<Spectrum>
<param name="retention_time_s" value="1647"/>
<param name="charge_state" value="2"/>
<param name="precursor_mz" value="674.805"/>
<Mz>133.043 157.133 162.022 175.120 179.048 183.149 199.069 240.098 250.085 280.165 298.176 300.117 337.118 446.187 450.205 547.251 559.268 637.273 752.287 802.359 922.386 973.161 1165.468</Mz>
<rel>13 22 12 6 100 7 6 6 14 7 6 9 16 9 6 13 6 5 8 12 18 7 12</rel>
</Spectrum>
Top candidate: TSEQLDQPISAC(cam)
Posterior probability: 0.99
Chemical formula: C54H89N15O23S | Calculated mass: 1347.5976 Da | Share of listed intensity explained: 66% | Backbone bonds with an ion: 7 of 11 | Species: Homo sapiens | Cleavage: one end was not made by the enzyme | Residues the ladder does not order: T1-Q4, D6-Q7
Annotated peaks: 133.04 [C(cam) immonium] | 179.05 [y1] | 250.09 [y2] | 280.17 [PIS-H2O internal] | 298.18 [PIS internal] | 300.12 [b3-H2O] | 337.12 [y3] | 446.19 [b4] | 450.21 [y4] | 547.25 [y5] | 559.27 [b5] | 802.36 [b7]

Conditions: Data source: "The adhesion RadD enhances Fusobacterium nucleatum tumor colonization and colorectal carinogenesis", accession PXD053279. Sampled organism(s): Homo sapiens. Conditions of this sample: strain: HCT116 (prey membrane proteins); material: streptavidin pull-down eluate; genotype: radD deletion F. nucleatum bait; treatment: bait: biotinylated F. nucleatum membrane proteins. The proteins underwent trypsin digestion. Instrument used: Q Exactive HF. Fragmentation used: HCD.